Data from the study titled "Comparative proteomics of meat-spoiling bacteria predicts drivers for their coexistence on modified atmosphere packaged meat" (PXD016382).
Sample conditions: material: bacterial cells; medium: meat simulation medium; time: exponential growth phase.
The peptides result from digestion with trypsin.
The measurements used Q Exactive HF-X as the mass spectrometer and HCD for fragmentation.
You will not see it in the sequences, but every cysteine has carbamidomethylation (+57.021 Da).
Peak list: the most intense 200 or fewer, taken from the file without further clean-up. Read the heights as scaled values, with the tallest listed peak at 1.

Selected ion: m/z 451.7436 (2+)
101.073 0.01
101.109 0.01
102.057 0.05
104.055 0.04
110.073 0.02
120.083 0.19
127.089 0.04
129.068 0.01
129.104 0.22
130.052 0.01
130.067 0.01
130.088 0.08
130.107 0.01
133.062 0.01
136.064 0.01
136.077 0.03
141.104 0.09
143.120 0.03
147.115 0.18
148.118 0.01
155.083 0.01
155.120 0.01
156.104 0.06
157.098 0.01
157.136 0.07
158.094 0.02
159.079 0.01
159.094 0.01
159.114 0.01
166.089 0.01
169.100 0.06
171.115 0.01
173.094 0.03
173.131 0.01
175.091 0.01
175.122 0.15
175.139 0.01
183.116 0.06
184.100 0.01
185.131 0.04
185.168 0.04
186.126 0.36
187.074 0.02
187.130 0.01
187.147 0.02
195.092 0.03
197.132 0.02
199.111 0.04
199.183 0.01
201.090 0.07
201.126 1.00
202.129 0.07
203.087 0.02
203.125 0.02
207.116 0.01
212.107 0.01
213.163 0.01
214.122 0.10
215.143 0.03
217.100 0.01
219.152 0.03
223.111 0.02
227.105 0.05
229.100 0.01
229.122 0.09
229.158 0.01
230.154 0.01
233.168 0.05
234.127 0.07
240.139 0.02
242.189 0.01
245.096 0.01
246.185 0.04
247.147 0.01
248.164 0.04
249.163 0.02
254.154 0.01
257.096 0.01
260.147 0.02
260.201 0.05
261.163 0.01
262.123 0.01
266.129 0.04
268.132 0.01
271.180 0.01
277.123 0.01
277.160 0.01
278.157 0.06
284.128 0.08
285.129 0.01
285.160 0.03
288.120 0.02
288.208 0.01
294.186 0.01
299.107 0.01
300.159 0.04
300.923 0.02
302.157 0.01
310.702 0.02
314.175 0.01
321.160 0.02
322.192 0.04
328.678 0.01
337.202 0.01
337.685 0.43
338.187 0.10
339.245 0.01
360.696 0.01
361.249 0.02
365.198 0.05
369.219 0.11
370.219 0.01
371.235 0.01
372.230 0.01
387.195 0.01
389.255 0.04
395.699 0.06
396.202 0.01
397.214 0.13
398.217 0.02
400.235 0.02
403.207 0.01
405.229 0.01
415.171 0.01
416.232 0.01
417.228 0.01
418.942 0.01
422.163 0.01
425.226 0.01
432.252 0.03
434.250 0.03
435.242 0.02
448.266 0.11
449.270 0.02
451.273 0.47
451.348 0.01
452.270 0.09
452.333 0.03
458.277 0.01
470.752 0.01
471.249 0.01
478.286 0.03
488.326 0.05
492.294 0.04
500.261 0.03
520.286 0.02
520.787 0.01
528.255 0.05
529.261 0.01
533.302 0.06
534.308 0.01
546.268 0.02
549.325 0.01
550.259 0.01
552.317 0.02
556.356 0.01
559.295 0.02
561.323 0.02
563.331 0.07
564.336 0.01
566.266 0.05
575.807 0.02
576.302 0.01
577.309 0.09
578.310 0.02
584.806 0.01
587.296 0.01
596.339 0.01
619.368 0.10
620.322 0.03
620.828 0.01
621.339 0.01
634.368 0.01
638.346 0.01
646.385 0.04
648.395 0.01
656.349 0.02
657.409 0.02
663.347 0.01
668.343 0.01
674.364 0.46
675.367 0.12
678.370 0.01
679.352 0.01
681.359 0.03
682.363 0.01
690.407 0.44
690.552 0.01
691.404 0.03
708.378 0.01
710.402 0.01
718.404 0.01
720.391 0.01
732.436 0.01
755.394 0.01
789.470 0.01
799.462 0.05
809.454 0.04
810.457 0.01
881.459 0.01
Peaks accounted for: y(1) +K = 147.115, y(2) +M = 278.157, y(4) +GI = 448.266, y(5) +E = 577.309, y(6) +P = 674.364, y(6)++ = 337.685, b(2) +DI = 229.122, y(1)-H2O = 129.104, y(1)-NH3 = 130.088, y(2)-H2O = 260.147, y(5)-H2O = 559.295, y(6)-H2O = 656.349, y(6)-H2O++ = 328.678, a(2) = 201.126, internal PEG = 284.128, internal EGI = 300.159, internal GIM = 302.157, internal IPEG = 397.214, internal PEGIM = 528.255, imm(K) = 101.109, imm(E) = 102.057, imm(M) = 104.055, y(1) M+1 = 148.118, a(2) M+1 = 202.129, internal PEG M+1 = 285.129, y(6)++ M+1 = 338.187, internal IPEG M+1 = 398.217, y(4) M+1 = 449.270, internal PEGIM M+1 = 529.261, y(5) M+1 = 578.310, y(6) M+1 = 675.367
Match: DIPEGIMK
Match confidence: 0.95
Modifications: none | Precursor error: +16.3 ppm | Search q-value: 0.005 | Species: Brochothrix thermosphacta | Precursor neutral mass: 901.473 Da | Order not fixed by the main ion series: D1-I2, G5-I6
Likely interfering peptide: GHAVITELTGEVK/3 at m/z 451.92, with b(2) = 195.092, y(2) = 246.185, b(3) = 266.129, b(4) = 365.198, y(4) = 432.252, b(5) = 478.286, y(5) = 533.302, y(6) = 646.385, b(7) = 708.378